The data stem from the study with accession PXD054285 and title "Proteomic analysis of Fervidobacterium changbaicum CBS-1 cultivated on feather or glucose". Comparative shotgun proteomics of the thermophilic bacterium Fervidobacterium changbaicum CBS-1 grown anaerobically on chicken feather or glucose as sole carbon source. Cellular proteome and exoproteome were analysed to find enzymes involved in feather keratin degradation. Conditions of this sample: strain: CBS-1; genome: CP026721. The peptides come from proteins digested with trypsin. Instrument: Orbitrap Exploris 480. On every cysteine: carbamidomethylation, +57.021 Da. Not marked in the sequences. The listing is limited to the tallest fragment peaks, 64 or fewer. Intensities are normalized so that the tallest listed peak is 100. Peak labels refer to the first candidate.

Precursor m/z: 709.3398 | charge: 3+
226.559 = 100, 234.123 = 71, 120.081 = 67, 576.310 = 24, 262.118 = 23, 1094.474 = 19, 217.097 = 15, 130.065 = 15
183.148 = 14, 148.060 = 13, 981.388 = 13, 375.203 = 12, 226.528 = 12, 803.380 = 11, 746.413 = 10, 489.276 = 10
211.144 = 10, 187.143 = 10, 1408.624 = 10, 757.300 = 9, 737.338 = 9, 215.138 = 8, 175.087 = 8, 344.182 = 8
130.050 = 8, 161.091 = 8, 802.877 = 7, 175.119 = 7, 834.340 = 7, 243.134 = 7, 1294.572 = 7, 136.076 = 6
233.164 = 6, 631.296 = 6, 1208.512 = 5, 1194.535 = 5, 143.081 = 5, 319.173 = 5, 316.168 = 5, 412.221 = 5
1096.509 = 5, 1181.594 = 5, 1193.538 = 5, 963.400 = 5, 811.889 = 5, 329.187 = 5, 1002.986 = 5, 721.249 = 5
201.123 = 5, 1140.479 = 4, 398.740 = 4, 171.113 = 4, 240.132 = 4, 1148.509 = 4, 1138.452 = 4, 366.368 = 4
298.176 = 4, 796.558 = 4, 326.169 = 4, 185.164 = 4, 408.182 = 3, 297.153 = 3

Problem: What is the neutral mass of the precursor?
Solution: In daltons, 2124.998, from (m/z − 1.00728) × 3.

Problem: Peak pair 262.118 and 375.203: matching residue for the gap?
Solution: A gap of 113.085 fits leucine or isoleucine (L/I), residue mass 113.084.

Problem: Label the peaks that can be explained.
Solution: a2 (234.123); Imm-F (120.081); b2 (262.118); y9 (1094.474); y1 (148.060); y8 (981.388); b3 (375.203); y14-NH3^2 (803.380); internal TL-CO (187.143); y12 (1408.624); y6 (757.300); internal TL (215.138); internal LET (344.182); y1-H2O (130.050); b14-NH3^2 (802.877); y2-H2O (243.134); y11 (1294.572); y10 13C (1194.535); y10 (1193.538); y14^2 (811.889); internal TV (201.123); internal LET-H2O (326.169)

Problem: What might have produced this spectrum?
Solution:
* NFLETLNTVISHHDDELE, probability 0.99

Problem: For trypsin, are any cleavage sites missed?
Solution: Missed sites: 0.

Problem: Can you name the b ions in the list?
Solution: b2 and b3.

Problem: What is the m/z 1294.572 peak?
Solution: m/z 1294.572 is labelled y11, which refers to the last 11 residues (TVISHHDDELE), charge 1+.

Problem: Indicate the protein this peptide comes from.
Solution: HD domain-containing protein (CBS1_06940, A0ABX5QSX3), residues 55 to 72.